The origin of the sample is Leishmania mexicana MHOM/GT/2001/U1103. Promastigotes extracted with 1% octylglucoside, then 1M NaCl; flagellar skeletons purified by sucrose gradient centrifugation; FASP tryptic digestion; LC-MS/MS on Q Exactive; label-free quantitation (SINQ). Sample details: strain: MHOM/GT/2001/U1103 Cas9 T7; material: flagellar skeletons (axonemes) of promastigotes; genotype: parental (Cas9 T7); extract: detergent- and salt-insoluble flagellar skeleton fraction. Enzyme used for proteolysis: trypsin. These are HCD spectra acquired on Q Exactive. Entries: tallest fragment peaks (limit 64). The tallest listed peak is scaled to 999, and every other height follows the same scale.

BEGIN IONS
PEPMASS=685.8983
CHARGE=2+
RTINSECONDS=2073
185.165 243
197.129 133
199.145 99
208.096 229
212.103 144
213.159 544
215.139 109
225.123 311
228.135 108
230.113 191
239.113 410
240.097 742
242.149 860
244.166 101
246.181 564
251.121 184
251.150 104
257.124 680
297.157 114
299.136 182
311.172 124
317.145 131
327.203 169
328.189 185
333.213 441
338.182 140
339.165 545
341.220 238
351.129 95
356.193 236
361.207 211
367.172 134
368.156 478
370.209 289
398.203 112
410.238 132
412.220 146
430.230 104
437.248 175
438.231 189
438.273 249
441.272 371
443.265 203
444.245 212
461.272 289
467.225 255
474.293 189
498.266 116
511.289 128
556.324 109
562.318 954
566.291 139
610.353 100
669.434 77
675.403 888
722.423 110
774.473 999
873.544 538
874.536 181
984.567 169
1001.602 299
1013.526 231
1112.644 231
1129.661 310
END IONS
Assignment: IQQQVVLTQSVK (fairly confident)
Modified residues: none | Molecular formula: C60H107N17O19 | Calculated monoisotopic mass: 1369.7929 Da | Share of listed intensity explained: 60% | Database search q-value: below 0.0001 | Order not shown by the fragments: I1-Q2, V11-K12
Peak annotations: [(185.165, "internal VL-CO"), (197.129, "internal LT-H2O"), (199.145, "internal VV"), (212.103, "internal TQ-H2O"), (213.159, "internal VL"), (215.139, "internal LT"), (225.123, "b2-NH3"), (228.135, "internal QV"), (230.113, "internal TQ"), (242.149, "b2"), (246.181, "y2"), (257.124, "internal QQ"), (299.136, "internal TQS-H2O"), (317.145, "internal TQS"), (327.203, "internal QVV"), (333.213, "y3"), (356.193, "internal QQV"), (370.209, "b3"), (430.230, "internal LTQS"), (443.265, "y4-H2O"), (444.245, "y4-NH3"), (461.272, "y4"), (498.266, "b4"), (556.324, "y10-H2O^2+"), (562.318, "y5"), (675.403, "y6"), (774.473, "y7"), (873.544, "y8"), (984.567, "y9-NH3"), (1001.602, "y9"), (1129.661, "y10")]